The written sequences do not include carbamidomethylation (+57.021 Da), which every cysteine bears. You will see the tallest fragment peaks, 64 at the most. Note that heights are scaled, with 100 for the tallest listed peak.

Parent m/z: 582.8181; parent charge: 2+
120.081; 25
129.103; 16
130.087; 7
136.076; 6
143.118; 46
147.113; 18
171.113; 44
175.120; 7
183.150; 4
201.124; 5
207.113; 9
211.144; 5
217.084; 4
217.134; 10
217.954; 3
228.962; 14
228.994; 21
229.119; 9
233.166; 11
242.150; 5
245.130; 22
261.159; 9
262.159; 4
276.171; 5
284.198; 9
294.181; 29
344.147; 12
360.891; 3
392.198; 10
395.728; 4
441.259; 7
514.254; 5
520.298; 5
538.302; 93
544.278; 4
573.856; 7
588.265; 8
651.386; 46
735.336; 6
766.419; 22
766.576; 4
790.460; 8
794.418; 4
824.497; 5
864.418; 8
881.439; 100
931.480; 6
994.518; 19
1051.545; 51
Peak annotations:
* 147.11 = y1
* 294.18 = y2
* 538.30 = y4
* 651.39 = y5
* 766.42 = y6
* 881.44 = y7
* 994.52 = y8
* 1051.55 = y9
* 171.11 = b2
* 284.20 = b3
* 514.25 = b5
* 129.10 = y1-H2O
* 130.09 = y1-NH3
* 276.17 = y2-H2O
* 864.42 = y7-NH3
* 143.12 = a2
* 183.15 = internal LP-CO
* 201.12 = internal LN(deam)-CO
* 211.14 = internal LP
* 217.13 = internal PF-CO
* 229.12 = internal LN(deam)
* 245.13 = internal PF
* 344.15 = internal LN(deam)D
* 392.20 = internal PFF
* 120.08 = immonium F
Candidates, best first:
1. LGLN(deam)DLPFFK (0.99)
Mods: deamidation on N4
Chemical formula: C57H85N11O15
Monoisotopic mass: 1163.6227 Da
Mass error: -0.9 ppm
Matched intensity: 79%
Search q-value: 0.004
Measured neutral mass: 1163.622 Da
Order not fixed by the main ion series: P7-F8

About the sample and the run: Sample details: organism: Metallosphaera javensis; material: whole cells; treatment: none (host monoculture). The proteins had been digested by trypsin. Data were collected with HCD fragmentation on Orbitrap Exploris 480.